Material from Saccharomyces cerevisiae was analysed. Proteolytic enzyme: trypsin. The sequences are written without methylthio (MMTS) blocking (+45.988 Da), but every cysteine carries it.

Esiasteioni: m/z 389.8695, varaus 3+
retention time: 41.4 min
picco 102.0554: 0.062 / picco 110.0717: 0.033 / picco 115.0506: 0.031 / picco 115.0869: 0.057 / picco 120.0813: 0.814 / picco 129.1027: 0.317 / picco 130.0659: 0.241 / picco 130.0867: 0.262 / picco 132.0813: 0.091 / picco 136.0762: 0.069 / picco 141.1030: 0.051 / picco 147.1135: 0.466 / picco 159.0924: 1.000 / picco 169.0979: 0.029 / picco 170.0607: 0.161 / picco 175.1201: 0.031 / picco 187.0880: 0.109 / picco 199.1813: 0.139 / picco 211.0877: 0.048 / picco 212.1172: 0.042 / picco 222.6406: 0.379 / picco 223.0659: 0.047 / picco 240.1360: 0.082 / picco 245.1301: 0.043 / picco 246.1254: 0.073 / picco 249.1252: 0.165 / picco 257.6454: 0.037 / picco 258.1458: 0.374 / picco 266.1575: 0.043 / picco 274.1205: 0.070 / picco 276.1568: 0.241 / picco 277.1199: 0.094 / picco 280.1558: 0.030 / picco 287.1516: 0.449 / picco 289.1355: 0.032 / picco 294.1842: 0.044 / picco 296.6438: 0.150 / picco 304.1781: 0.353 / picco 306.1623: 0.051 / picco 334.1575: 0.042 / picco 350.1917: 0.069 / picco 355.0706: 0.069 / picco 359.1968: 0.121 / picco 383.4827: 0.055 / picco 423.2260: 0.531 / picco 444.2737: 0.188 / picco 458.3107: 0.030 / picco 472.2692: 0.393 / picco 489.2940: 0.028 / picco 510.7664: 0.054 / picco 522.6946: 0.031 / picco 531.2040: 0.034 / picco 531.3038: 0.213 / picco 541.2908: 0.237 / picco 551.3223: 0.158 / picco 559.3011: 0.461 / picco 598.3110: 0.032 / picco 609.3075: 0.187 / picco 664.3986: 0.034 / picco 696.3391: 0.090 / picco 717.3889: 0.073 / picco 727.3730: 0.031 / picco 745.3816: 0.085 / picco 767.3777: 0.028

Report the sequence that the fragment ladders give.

The precursor, m/z 389.8695 with charge state 3+, has neutral mass 1166.587 Da.

Beginning at water plus a proton (19.018), read the y ions from the C-terminus:
y1 147.1135: +128.0957 = K
y2 276.1568: +129.0433 = E
y3 423.2260: +147.0692 = F
y4 609.3075: +186.0815 = W
y5 696.3391: +87.0316 = S
y6 767.3777: +71.0386 = A
Taking the last y ion from MH+ leaves 400.22 = a stretch that the mass alone does not identify

b series from the N-terminal end, starting value H+ (1.007):
b2 304.1781: +303.1708 = possibly F + R
b4 472.2692: +168.0911 = possibly A + P
b5 559.3011: +87.0319 = S
b6 745.3816: +186.0805 = W
Remainder from the last b ion to MH+ minus water: 404.20 = a stretch that the mass alone does not identify

b 304.1781 plus y 767.3777 differs from the neutral mass plus two protons by 97.05 = P

Result: [gap 303.1708]PASWFEK, incomplete where a mass is shown.

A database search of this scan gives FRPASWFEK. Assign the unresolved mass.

FR accounts for the 303.1708 gap (calc. 303.170).
Its calculated mass is 1166.587 Da, and the precursor gives 1166.587.

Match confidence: 0.99
Peak identities: 159.0924 [Imm-W], 120.0813 [Imm-F], 423.2260 [y3], 147.1135 [y1], 559.3011 [b5], 287.1516 [b2-NH3], 472.2692 [b4], 258.1458 [y2-H2O], 304.1781 [b2], 129.1027 [y1-H2O], 130.0867 [y1-NH3], 276.1568 [y2], 541.2908 [b5-H2O], 531.3038 [a5], 444.2737 [a4], 609.3075 [y4], 249.1252 [int FE-CO], 296.6438 [y4-NH3^2], 277.1199 [int FE], 696.3391 [y5], 745.3816 [b6], 717.3889 [a6], 246.1254 [int SW-CO], 274.1205 [int SW], 102.0554 [Imm-E], 510.7664 [y8^2], 141.1030 [int PA-CO], 306.1623 [int WF-CO], 334.1575 [int WF], 212.1172 [y3^2], 727.3730 [b6-H2O], 280.1558 [b5^2], 169.0979 [int PA], 767.3777 [y6]